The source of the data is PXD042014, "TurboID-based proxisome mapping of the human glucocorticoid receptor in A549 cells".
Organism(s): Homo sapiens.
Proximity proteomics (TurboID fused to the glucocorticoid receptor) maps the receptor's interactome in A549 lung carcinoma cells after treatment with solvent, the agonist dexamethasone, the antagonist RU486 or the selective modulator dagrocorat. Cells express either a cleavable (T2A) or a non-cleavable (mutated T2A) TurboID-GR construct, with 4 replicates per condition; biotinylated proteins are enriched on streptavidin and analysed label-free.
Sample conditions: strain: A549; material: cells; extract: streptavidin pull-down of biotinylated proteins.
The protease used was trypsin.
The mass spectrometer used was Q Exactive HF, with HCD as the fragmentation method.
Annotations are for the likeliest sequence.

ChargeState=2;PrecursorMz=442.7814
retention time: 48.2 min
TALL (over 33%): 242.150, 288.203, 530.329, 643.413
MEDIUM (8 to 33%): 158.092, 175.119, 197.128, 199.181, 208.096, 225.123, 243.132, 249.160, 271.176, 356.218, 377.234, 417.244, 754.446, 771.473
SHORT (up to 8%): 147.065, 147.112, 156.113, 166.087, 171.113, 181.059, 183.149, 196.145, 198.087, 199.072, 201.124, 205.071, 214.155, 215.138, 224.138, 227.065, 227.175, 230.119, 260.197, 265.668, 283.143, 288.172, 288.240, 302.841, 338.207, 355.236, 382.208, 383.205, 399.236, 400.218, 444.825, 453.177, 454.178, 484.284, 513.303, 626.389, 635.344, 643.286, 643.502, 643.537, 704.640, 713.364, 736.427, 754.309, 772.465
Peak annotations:
- y1, 175.119
- y2, 288.203
- y3, 417.244
- y4, 530.329
- y4++, 265.668
- y5, 643.413
- y6, 771.473
- b2, 242.150
- b3, 355.236
- y1-NH3, 158.092
- y2-NH3, 271.176
- y3-H2O, 399.236
- y3-NH3, 400.218
- y4-NH3, 513.303
- y5-NH3, 626.389
- y6-NH3, 754.446
- y6-H2O++, 377.234
- b2-H2O, 224.138
- b2-NH3, 225.123
- b3-NH3, 338.207
- a2, 214.155
- int(IL-CO), 199.181
- int(LE-CO), 215.138
- int(IL), 227.175
- int(LE), 243.132
- int(ILE), 356.218
Plausible peptides:
1. LQILELR [0.95]
Elemental formula: C40H73N11O11
Calculated monoisotopic mass: 883.5491 Da
Cleavages seen: 6 of 6
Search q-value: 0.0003
Observed mass: 883.548 Da